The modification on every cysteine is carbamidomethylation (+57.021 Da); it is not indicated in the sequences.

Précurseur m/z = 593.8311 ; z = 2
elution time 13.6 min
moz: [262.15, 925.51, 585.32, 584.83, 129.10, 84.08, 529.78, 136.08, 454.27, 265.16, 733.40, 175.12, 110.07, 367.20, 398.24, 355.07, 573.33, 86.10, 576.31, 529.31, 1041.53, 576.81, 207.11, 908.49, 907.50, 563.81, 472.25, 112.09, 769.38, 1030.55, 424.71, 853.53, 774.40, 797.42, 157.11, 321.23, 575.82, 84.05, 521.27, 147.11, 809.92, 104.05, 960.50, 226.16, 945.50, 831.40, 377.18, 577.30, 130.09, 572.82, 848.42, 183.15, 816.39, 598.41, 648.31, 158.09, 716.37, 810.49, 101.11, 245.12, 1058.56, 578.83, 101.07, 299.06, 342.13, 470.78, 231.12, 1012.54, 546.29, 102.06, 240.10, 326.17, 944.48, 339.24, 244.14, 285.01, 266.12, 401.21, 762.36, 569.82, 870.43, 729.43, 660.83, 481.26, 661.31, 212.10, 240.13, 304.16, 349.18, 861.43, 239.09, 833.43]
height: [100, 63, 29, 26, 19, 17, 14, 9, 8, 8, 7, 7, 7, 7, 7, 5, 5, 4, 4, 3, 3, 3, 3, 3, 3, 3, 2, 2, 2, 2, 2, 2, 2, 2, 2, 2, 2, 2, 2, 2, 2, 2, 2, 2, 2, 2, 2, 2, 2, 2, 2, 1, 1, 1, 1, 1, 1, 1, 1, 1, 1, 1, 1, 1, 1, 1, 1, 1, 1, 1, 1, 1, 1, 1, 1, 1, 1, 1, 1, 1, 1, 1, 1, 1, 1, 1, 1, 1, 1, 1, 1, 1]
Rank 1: KPIDSLRDSR (confident)
Modifications: none
Theoretical neutral mass: 1185.6466 Da
Precursor mass error: +0.9 ppm
Intensity explained: 70%
Protein's organism: Homo sapiens
Stretches of unproven order: S5-R7
Marked peaks: 84.08 is imm. K-NH3, 86.10 is imm. L/I, 101.11 is a1, 112.09 is imm. R-NH3, 157.11 is y1-H2O, 158.09 is y1-NH3, 175.12 is y1, 226.16 is b2, 244.14 is y2-H2O, 245.12 is y2-NH3, 262.15 is y2, 321.23 is b3-H2O, 326.17 is internal-PID, 339.24 is b3, 367.20 is y6²⁺, 377.18 is y3, 424.71 is y7²⁺, 454.27 is b4, 472.25 is y8-H2O²⁺, 481.26 is y8²⁺, 521.27 is y9-NH3²⁺, 529.78 is y9²⁺, 584.83 is p-H2O²⁺, 585.32 is p-NH3²⁺, 716.37 is y6-NH3, 733.40 is y6, 810.49 is b7, 831.40 is y7-NH3, 848.42 is y7, 907.50 is b8-H2O, 908.49 is b8-NH3, 925.51 is b8, 944.48 is y8-NH3, 1012.54 is b9, 1041.53 is y9-NH3, 1058.56 is y9

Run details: The sample under study is from Homo sapiens. Proteins were subjected to digestion with trypsin. For these spectra the fragmentation method was HCD.